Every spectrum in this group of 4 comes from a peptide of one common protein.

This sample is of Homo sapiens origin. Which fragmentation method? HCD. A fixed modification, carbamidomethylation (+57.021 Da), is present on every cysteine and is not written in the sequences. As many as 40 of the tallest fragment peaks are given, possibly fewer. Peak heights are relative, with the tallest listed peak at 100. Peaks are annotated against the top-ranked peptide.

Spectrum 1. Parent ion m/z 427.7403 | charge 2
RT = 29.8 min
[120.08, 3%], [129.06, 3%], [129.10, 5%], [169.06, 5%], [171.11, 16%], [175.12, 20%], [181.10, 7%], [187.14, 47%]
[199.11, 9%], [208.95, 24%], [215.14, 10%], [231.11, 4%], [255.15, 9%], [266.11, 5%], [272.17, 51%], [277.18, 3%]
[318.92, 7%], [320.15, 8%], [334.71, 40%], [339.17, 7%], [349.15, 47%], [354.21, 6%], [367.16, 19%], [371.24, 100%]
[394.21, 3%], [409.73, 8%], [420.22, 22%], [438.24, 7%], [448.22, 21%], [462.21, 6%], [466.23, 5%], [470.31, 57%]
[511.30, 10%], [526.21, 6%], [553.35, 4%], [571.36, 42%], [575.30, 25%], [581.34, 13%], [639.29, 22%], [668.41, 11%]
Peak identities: 169.06 b2-H2O, 171.11 int(PT-CO), 175.12 y1, 181.10 int(PT-H2O), 199.11 int(PT), 255.15 y2-NH3, 266.11 b3-H2O, 272.17 y2, 277.18 y5-H2O++, 334.71 y6++, 354.21 y3-NH3, 367.16 b4-H2O, 371.24 y3, 466.23 b5-H2O, 470.31 y4, 553.35 y5-H2O, 571.36 y5, 668.41 y6
Sequence: EGPTVVPR, 99%

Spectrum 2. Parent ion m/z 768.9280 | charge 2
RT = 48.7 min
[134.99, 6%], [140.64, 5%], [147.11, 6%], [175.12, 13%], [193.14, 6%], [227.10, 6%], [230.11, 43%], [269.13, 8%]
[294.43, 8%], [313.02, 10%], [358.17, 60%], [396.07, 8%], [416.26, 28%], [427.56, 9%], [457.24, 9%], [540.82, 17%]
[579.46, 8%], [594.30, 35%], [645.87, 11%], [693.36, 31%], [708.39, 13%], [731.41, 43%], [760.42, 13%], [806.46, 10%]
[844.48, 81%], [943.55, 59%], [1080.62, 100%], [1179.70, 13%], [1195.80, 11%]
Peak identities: 175.12 y1, 230.11 b2, 358.17 b3, 416.26 y3, 457.24 b4, 540.82 y9++, 594.30 b5, 645.87 y11-NH3++, 693.36 b6, 731.41 y6, 760.42 precursor-NH3++, 806.46 b7, 844.48 y7, 943.55 y8, 1080.62 y9, 1179.70 y10
Sequence: TQQVHVLSLDQIR, 99%

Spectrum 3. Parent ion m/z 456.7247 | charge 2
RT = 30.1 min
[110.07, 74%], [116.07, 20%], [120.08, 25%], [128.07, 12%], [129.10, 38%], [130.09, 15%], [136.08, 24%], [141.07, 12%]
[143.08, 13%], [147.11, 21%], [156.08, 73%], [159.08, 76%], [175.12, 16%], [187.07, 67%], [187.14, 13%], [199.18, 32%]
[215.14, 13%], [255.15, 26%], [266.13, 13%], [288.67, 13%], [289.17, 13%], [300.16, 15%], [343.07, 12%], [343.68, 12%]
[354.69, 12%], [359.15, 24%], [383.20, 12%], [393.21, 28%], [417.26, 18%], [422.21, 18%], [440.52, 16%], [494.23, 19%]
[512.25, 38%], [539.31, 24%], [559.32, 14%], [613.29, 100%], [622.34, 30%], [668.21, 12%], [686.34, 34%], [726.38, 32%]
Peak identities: 110.07 immonium H, 156.08 y1, 159.08 a2, 187.07 b2, 187.14 int(LT-CO), 215.14 int(LT), 255.15 y2, 300.16 b3, 354.69 y6-H2O++, 359.15 int(TQ(+0.98)Q), 383.20 y3, 494.23 y4-H2O, 512.25 y4, 613.29 y5, 726.38 y6
Sequence: DALTQ(+0.98)QVH, 95%

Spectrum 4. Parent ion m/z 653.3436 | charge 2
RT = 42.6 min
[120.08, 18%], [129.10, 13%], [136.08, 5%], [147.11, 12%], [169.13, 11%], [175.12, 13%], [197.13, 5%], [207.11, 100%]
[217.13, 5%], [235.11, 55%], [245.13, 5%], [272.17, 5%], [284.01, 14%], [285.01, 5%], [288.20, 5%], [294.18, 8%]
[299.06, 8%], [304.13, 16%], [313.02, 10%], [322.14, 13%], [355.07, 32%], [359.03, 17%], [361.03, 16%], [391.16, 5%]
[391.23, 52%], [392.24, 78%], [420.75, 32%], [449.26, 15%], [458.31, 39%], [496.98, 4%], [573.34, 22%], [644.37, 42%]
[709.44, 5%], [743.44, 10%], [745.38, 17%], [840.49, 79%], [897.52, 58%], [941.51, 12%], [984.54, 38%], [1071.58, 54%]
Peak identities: 120.08 immonium F, 169.13 int(PV-CO), 175.12 y1, 197.13 int(PV), 207.11 a2, 235.11 b2, 288.20 y2, 304.13 b3-H2O, 322.14 b3, 391.16 b4-H2O, 420.75 y8++, 449.26 y9++, 458.31 y4, 573.34 y5, 644.37 y6, 743.44 y7, 840.49 y8, 897.52 y9, 984.54 y10, 1071.58 y11
Sequence: SFSSGPVADGIIR, 99%

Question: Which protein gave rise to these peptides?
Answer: Protein sprouty homolog 2 (SPRY2, O43597).

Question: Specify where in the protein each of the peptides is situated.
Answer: DALTQQVH (32-39), TQQVHVLSLDQIR (35-47), EGPTVVPR (57-64), SFSSGPVADGIIR (139-151).

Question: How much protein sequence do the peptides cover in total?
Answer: Covered: 37 of 315 residues = 12%.